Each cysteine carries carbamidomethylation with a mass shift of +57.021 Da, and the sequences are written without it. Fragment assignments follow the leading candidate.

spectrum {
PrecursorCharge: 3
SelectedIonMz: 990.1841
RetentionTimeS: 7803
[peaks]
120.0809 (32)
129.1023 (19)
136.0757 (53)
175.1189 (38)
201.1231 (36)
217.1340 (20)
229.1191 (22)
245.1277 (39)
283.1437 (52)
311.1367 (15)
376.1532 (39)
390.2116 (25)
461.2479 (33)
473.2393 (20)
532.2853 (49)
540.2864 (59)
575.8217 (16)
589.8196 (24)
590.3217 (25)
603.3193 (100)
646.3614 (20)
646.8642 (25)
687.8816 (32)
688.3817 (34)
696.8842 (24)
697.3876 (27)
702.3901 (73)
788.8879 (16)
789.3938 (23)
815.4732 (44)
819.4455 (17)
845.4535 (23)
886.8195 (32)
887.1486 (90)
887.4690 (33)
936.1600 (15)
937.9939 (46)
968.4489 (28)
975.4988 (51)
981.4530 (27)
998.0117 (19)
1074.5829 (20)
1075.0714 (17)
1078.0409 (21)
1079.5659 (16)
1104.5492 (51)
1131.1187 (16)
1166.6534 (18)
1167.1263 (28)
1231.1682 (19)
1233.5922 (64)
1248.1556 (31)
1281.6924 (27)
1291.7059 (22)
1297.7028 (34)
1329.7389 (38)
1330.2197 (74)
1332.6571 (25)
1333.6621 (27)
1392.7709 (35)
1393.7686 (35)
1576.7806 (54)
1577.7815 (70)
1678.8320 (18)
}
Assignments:
ion	m/z
y1	175.12
y4	390.21
y5	461.25
y6	532.29
y7	603.32
y8	702.39
y9	815.47
y10	975.50
y11	1104.55
y12	1233.59
y13	1332.66
y15	1576.78
y15^2+	788.89
b2	229.12
b3	376.15
b7	845.45
b9	1079.57
b9^2+	540.29
b10^2+	589.82
b11	1291.71
b11^2+	646.36
b12	1392.77
b12^2+	696.88
b12-H2O^2+	687.88
b12-NH3^2+	688.38
a2	201.12
int PF-CO	217.13
int PF	245.13
int PFVE	473.24
imm(F)	120.08
b10^2+ isotope	590.32
b11^2+ isotope	646.86
b12^2+ isotope	697.39
y15^2+ isotope	789.39
y13 isotope	1333.66
b12 isotope	1393.77
y15 isotope	1577.78
Proposed sequence: DIM(ox)VTIRPHVLTPFVEECLVAAAGGTR, 99%
Chemical formula: C130H214N36O39S2
Precursor error: -0.2 ppm
Intensity explained: 62%
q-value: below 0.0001
Protein match: Electrogenic aspartate/glutamate antiporter SLC25A13, mitochondrial (Slc25a13, Q9QXX4)
Position in protein: 185-211
Taxon: Mus musculus
Observed mass: 2967.530 Da

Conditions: The sample is from Mus musculus. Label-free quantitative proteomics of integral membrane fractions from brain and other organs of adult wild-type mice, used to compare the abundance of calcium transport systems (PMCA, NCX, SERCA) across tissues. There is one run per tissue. The sample: genotype: wild type; material: heart; extract: integral membrane fraction (carbonate-extracted); time: adult. The sample was digested using trypsin.